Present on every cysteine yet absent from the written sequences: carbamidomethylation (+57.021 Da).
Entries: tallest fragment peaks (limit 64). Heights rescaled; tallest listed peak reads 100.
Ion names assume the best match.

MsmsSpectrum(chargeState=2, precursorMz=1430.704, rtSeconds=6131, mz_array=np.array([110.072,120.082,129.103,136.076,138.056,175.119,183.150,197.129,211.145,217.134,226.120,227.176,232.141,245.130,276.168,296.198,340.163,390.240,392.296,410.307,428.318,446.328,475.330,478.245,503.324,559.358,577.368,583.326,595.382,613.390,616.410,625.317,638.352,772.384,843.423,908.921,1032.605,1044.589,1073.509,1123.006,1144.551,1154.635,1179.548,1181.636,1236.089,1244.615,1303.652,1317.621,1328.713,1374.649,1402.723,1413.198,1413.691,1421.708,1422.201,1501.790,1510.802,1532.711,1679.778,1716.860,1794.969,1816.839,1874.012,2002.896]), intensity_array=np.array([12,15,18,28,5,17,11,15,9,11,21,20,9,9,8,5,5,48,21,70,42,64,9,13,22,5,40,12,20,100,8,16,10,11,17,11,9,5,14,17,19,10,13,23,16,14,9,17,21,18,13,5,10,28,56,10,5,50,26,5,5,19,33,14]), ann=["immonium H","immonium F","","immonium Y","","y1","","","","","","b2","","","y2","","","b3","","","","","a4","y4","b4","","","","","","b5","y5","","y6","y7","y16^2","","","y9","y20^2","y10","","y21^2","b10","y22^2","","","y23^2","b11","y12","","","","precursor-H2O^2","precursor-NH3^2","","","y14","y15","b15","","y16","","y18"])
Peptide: ILYLLNQGEHFGTTEATEAFFAMTR
Chance of being right: 0.99
Modified residues: none; Calculated mass: 2859.3902 Da; Intensity explained: 49%; Bond coverage: 17 of 24; Taxon: Homo sapiens; Order taken from the database: N6-Q7, G8-E9, G12-T13, T14-E15, T17-E18, A22-M23

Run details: Source organism: Homo sapiens. Recorded for this sample: material: kidney tissue; method: LC-MS/MS, Q Exactive HF. The digestion used trypsin. For these spectra the fragmentation method was HCD.